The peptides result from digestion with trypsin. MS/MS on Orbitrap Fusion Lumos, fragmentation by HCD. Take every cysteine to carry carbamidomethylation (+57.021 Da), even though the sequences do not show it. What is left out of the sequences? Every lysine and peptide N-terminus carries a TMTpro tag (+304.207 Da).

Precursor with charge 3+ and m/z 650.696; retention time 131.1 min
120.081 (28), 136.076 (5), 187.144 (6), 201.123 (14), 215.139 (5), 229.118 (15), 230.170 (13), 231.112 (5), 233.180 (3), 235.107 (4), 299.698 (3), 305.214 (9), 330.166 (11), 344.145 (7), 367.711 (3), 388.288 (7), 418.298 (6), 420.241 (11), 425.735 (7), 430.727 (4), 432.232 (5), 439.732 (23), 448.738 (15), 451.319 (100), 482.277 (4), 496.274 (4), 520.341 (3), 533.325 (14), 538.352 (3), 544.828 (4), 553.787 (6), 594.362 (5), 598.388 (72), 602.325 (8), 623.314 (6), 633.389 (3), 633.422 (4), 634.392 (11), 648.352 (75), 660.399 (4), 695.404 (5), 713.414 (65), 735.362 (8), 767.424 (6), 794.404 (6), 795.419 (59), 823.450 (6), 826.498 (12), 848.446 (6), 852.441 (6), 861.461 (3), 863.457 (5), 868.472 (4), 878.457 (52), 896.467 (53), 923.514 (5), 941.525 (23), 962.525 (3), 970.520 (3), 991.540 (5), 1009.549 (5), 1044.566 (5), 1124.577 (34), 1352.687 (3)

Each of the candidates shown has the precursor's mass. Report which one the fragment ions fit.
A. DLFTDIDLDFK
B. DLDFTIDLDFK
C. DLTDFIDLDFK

Option B. Matches among the b and y ions: 12 for A, 14 for B and 12 for C.

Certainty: 99%
What each peak is: immonium F = 120.081, internal TI-CO = 187.144, internal LD-CO = 201.123, internal TI = 215.139, internal LD = 229.118, y2²⁺ = 299.698, cleaved tag = 305.214, internal TID = 330.166, internal DLD = 344.145, b1 = 420.241, y1 = 451.319, b2 = 533.325, y2 = 598.388, b3 = 648.352, y3-H2O = 695.404, y3 = 713.414, a4 = 767.424, b4 = 795.419, y4 = 826.498, a5 = 868.472, b5-H2O = 878.457, b5 = 896.467, y5-H2O = 923.514, y5 = 941.525, b6-H2O = 991.540, b6 = 1009.549, b7 = 1124.577, b9 = 1352.687